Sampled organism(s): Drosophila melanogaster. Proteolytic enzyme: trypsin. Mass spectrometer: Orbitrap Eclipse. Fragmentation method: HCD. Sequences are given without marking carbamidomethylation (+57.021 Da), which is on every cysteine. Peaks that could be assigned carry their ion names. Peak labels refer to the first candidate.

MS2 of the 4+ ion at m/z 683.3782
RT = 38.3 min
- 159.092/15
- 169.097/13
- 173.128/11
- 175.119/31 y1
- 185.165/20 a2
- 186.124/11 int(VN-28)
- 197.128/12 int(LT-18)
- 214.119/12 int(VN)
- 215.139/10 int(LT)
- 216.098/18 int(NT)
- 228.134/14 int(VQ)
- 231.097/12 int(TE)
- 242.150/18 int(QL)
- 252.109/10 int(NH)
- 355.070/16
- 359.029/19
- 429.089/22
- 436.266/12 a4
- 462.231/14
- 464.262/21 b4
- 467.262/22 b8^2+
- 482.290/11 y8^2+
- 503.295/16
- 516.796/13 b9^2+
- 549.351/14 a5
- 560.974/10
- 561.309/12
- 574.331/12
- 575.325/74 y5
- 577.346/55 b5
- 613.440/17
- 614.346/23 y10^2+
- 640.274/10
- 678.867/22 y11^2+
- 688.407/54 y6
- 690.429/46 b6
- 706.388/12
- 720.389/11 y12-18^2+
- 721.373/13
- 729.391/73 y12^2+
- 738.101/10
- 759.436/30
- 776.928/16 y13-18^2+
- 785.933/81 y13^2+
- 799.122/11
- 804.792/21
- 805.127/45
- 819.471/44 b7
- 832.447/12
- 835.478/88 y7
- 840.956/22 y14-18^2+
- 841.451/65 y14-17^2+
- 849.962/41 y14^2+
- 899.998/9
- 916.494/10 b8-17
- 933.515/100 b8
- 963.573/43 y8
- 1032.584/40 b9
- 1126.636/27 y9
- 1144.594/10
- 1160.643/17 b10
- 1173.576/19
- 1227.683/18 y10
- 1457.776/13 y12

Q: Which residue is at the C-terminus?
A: Arginine (R).

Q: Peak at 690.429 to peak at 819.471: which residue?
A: Between the peaks lies a gap of 129.042, matching glutamate (E), for which the residue mass is 129.043.

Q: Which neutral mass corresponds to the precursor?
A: Result 2729.484 Da; calc: (m/z − 1.00728) × 4.

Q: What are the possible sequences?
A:
* IVNHLIENVQLTETYKFIGNTKR (99%)